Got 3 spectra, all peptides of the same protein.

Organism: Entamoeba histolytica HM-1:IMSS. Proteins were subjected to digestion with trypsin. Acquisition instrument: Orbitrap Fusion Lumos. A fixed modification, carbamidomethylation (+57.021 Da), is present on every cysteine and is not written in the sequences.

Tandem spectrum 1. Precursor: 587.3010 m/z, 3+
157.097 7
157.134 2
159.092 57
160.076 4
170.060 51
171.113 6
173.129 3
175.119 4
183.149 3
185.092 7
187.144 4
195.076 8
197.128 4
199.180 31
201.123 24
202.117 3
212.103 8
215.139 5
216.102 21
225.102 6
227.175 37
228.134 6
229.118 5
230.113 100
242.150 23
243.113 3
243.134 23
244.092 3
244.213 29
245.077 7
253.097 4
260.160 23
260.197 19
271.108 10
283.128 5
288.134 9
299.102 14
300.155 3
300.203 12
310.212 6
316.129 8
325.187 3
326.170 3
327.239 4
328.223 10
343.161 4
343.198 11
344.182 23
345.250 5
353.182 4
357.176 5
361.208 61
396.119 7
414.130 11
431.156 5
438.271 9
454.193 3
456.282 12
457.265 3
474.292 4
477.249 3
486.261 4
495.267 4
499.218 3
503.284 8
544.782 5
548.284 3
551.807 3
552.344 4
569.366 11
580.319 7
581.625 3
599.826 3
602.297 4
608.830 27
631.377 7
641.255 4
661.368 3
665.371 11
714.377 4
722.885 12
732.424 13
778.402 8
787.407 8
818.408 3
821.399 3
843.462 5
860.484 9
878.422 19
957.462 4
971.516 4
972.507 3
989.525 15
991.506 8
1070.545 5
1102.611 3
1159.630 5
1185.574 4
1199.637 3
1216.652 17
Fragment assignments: y2 +LK 260.197, y4 +NE 503.284, y5 +K 631.377, y6 +T 732.424, y7 +Q 860.484, y8 +E 989.525, y8^2 495.267, y9 +L 1102.611, y9^2 551.807, y10 +G 1159.630, y10^2 580.319, y11 +G 1216.652, y11^2 608.830, y12^2 +I 665.371, y13^2 +D 722.885, y14^2 +E 787.407, b2 +WE 316.129, b3 +D 431.156, y4-NH3 486.261, y7-NH3 843.462, y8-H2O 971.516, y8-NH3 972.507, y11-H2O^2 599.826, y13-NH3^2 714.377, y14-H2O^2 778.402, a2 288.134, precursor-NH3^3 581.625, internal IGG 228.134, internal GLE 300.155, internal DIGG 343.161, internal NEL 357.176, imm W 159.092
What it could be:
* WEDIGGLEQTKNELK (near certain, 99%)
Further peaks fit a co-eluting peptide: SPIGCLAGCIK [z=2] - b2 185.092, y4 477.249, y5 548.284, y6 661.368, y7 821.399, y8 878.422, y9 991.506

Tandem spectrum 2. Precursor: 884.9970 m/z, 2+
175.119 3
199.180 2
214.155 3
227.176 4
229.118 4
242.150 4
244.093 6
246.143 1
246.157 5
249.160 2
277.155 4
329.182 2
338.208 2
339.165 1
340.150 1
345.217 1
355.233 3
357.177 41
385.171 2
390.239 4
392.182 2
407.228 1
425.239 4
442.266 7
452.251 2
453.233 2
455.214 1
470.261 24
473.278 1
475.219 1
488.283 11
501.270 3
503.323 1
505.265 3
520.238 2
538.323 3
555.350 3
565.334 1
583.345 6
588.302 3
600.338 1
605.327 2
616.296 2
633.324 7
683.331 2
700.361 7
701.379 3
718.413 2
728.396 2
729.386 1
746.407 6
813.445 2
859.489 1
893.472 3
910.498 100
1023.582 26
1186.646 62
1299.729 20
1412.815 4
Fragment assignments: y1 +R 175.119, y2 +A 246.157, y4 +LE 488.283, y6 +PD 700.361, y7 +L 813.445, y7^2 407.228, y8 +P 910.498, y9 +I 1023.582, y10 +Y 1186.646, y11 +I 1299.729, y12 +L 1412.815, b2 +LD 229.118, b3 +Q 357.177, b4 +L 470.261, b5 +I 583.345, b6 +Y 746.407, b7 +I 859.489, y6-NH3 683.331, y8-NH3 893.472, b3-H2O 339.165, b3-NH3 340.150, b4-H2O 452.251, b4-NH3 453.233, b5-H2O 565.334, b6-H2O 728.396, b6-NH3 729.386, a3 329.182, a4 442.266, a5 555.350, a6 718.413, internal LI-CO 199.180, internal QL-CO 214.155, internal LI 227.176, internal QL 242.150, internal DQ 244.093, internal IY-CO 249.160, internal IY 277.155, internal QLI 355.233, internal LIY 390.239, internal PDLE 455.214, internal LIYI 503.323
What it could be:
* LDQLIYIPLPDLEAR (near certain, 99%)

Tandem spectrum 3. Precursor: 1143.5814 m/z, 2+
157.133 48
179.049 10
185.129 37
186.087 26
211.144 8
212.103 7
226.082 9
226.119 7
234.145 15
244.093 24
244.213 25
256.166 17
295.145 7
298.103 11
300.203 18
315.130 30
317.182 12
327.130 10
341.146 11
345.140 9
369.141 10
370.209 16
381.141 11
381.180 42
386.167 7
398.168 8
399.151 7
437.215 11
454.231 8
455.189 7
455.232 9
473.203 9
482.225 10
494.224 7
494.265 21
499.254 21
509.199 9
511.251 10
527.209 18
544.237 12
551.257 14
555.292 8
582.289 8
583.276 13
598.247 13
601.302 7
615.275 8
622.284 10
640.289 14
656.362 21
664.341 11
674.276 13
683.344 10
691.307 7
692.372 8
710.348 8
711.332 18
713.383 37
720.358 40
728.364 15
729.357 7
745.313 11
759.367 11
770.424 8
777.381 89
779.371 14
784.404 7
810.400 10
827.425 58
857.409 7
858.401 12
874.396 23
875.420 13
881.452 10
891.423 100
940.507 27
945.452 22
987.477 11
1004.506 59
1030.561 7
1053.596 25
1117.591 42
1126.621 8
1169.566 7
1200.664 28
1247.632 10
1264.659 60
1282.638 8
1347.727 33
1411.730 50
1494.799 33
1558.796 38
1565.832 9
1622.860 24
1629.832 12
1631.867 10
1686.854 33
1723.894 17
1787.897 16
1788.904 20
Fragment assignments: y2 +SK 234.145, y3 +M[+15.9949] 381.180, y4 +I 494.265, y6 +PE 720.358, y7 +G 777.381, y8 +N 891.423, y9 +I 1004.506, y10 +L 1117.591, y11 +F 1264.659, y12 +F 1411.730, y13 +F 1558.796, y14 +A 1629.832, y15 +G 1686.854, y16 +T 1787.897, b2 +AI 185.129, b3 +A 256.166, b4 +N 370.209, b5 +E 499.254, b8 +TGA 728.364, b9 +F 875.420, b11 +FF 1169.566, b12 +L 1282.638, y3-CH4SO 317.182, y6-CH4SO 656.362, y7-CH4SO 713.383, y7-H2O 759.367, y8-CH4SO 827.425, y8-NH3 874.396, y9-CH4SO 940.507, y9-NH3 987.477, y10-CH4SO 1053.596, y11-CH4SO 1200.664, y11-NH3 1247.632, y12-CH4SO 1347.727, y13-CH4SO 1494.799, y14-CH4SO 1565.832, y15-CH4SO 1622.860, y16-CH4SO 1723.894, b5-NH3 482.225, b6-H2O 582.289, b6-NH3 583.276, b7-NH3 640.289, b8-H2O 710.348, b8-NH3 711.332, b9-H2O 857.409, b9-NH3 858.401, a2 157.133, internal AN 186.087, internal NE-H2O 226.082, internal NE 244.093, internal FF 295.145, internal ANE 315.130, internal NET-H2O 327.130, internal NET 345.140, internal NGPE 398.168, internal FFFL 555.292, y16 M+1 1788.904
What it could be:
* AIANETGAFFFLINGPEIM[+15.9949]SK (near certain, 99%)

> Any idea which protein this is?
Cell division cycle protein 48, putative (EHI_045120, C4LTC5).

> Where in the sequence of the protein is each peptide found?
AIANETGAFFFLINGPEIMSK (245-265), WEDIGGLEQTKNELK (464-478), LDQLIYIPLPDLEAR (626-640).

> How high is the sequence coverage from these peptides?
Coverage = 51/794 residues = 6%.